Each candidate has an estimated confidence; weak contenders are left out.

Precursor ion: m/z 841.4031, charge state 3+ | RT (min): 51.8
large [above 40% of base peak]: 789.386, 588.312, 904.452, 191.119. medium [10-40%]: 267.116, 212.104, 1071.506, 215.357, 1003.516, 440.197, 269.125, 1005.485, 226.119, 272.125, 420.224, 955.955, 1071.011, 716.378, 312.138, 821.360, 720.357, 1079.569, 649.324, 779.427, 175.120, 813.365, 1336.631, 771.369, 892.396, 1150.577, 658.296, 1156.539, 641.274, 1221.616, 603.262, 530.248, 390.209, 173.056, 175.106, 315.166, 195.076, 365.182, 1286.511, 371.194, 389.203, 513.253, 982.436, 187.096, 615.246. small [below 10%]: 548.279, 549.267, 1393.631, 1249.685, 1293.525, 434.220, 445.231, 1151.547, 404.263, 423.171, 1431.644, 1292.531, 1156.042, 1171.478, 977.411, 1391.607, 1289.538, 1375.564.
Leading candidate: NPGIMVGMEEKDAFVGDEAQTKR
Estimated confidence: 99%
Modifications: none | Theoretical neutral mass: 2521.1941 Da | Precursor error: -2.6 ppm | Share of listed intensity explained: 33% | Protein match: Actin-1 (ACT1, Q8I4X0) | Species: Plasmodium falciparum | Neutral mass: 2521.187 Da | Order taken from the database: N1-P2, G7-K11, G16-Q20, T21-K22
Peak labels: 175.120 = y1+ | 404.263 = y3+ | 904.452 = y8+ | 1003.516 = y9+ | 1150.577 = y10+ | 1221.616 = y11+ | 1336.631 = y12+ | 955.955 = y17++ | 1005.485 = y18++ | 1071.011 = y19++ | 1156.042 = y21++ | 212.104 = b2+ | 269.125 = b3+ | 513.253 = b5+ | 195.076 = b2-NH3+ | 365.182 = b4-NH3+ | 272.125 = int. VGD | 315.166 = int. KDA | 1071.506 = y19++ 13C | 1156.539 = y21++ 13C

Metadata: Material from Plasmodium falciparum 3D7 was analysed. Conditions of this sample: strain: 3D7. Cleaved with trypsin. Precursors were fragmented using HCD; instrument: Q Exactive HF-X.